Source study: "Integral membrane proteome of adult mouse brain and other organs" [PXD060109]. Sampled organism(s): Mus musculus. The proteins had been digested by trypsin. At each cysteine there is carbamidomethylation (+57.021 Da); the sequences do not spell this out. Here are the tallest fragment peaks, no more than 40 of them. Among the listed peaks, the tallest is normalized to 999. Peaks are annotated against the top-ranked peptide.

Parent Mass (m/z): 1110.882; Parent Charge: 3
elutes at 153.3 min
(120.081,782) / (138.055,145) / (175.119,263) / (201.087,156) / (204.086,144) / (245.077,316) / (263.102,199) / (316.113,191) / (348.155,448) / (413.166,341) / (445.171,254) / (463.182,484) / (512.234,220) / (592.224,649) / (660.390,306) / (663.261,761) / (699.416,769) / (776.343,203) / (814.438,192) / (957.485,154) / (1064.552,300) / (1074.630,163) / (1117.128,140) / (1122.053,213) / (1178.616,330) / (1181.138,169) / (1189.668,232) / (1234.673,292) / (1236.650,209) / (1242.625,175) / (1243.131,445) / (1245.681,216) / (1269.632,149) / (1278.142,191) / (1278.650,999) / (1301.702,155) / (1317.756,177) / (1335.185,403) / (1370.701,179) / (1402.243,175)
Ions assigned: 175.119 y1 +R, 660.390 y5, 1074.630 y9, 1189.668 y10 +D, 1317.756 y11 +K, 1242.625 y21 2+, 1278.142 y22 2+ +A, 201.087 b2 +[Formyl]-TA, 348.155 b3 +F, 463.182 b4 +D, 592.224 b5 +E, 663.261 b6 +A, 776.343 b7 +I, 1269.632 y22-NH3 2+, 445.171 b4-H2O, 245.077 internal DE, 263.102 internal FD, 316.113 internal DEA, 120.081 Imm-F, 1243.131 y21 2+ isotope
Top hit: [Formyl]-TAFDEAIAELDTLSEESYKDSTLIMQLLR, toss-up, 40%
Observed mass: 3329.624 Da